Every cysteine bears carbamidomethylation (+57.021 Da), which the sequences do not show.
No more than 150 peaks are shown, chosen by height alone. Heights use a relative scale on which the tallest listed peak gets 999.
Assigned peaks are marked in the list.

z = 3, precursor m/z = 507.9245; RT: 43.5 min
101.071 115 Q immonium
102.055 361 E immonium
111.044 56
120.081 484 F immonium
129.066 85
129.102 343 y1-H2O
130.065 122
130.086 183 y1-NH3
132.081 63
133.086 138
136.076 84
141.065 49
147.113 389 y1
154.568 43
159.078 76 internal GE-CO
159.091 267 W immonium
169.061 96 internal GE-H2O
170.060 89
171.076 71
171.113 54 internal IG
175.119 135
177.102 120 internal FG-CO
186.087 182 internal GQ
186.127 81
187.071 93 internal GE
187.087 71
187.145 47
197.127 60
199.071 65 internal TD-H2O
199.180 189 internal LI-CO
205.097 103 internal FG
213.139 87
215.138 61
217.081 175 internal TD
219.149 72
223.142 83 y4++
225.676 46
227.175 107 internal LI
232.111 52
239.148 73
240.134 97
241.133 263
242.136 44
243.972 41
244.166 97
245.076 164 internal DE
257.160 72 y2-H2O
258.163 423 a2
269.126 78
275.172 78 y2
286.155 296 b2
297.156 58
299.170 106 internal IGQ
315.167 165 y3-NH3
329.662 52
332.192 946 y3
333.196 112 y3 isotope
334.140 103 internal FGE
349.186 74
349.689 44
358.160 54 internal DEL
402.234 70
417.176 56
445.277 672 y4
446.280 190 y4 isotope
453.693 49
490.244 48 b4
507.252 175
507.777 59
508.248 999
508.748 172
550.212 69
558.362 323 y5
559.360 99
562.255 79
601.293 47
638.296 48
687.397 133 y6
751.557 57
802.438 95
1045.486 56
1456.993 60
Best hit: WVFGETDELIGQK (confidence 0.99)
Molecular formula: C70H104N16O22
Calculated mass: 1520.7511 Da
Precursor mass error: +0.4 ppm
Share of listed intensity explained: 61%
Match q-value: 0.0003
Precursor neutral mass: 1520.752 Da
Stretches of unproven order: W1-V2, F3-G4, E5-D7

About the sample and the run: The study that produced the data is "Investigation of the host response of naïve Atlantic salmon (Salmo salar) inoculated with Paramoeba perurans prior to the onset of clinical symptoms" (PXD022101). The sample originates from Salmo salar. Sample details: material: blood serum. For digestion, trypsin was used. Which instrument and fragmentation? Q Exactive and HCD.